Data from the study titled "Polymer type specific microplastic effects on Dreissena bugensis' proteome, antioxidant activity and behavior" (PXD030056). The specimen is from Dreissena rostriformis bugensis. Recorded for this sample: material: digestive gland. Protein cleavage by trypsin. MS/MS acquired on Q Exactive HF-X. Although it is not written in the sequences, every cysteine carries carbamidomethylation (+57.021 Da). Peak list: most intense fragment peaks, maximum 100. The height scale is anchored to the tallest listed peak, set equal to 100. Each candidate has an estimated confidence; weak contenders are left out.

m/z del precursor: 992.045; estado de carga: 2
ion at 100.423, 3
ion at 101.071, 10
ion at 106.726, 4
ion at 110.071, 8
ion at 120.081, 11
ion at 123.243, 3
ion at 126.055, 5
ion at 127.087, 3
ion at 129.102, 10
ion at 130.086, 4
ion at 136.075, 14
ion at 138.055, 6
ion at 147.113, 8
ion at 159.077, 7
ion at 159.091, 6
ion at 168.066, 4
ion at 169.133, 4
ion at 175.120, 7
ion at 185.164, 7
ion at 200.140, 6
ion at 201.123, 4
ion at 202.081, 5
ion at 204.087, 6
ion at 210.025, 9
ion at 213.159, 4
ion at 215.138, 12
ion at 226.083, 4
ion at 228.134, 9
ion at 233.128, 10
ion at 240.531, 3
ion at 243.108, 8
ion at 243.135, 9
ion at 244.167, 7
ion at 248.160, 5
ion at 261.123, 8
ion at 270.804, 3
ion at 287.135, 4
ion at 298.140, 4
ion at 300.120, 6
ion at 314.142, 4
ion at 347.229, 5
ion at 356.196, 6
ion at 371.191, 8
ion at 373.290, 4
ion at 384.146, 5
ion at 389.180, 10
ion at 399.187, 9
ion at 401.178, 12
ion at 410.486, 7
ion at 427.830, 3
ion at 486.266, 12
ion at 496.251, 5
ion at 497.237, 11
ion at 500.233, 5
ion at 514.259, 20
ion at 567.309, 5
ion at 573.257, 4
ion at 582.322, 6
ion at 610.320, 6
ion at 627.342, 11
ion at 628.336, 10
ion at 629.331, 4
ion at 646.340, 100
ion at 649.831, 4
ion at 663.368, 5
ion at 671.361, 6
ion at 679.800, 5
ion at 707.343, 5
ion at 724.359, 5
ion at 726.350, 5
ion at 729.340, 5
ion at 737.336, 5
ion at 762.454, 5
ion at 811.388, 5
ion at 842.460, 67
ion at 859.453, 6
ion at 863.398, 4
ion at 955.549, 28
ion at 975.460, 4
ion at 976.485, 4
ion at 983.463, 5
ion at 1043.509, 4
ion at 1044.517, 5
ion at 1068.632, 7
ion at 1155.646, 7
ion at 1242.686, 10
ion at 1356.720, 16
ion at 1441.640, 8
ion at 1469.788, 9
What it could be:
1) SAQNLLNSSILPVPSDVTK (0.99)
PTMs: none | Elemental formula: C86H147N23O30 | Calculated mass: 1982.0684 Da | Share of listed intensity explained: 58% | Residues the ladder does not order: S1-A2, P12-V13, P14-D16
Annotated peaks: imm Q 101.07, y1-H2O 129.10, y1-NH3 130.09, y1 147.11, b2 159.08, int. NL-CO 200.14, int. SI 201.12, int. NS 202.08, int. NL 228.13, int. QN 243.11, y2 248.16, b3 287.14, int. PSD 300.12, y3 347.23, b4-NH3 384.15, int. VPSD 399.19, b4 401.18, a5 486.27, b5-H2O 496.25, b5-NH3 497.24, int. PSDVT 500.23, b5 514.26, b6-NH3 610.32, b6 627.34, y6-H2O 628.34, y6 646.34, b7-NH3 724.36, b8-NH3 811.39, y8 842.46, y9 955.55, y10 1068.63, y11 1155.65, y12 1242.69, y13 1356.72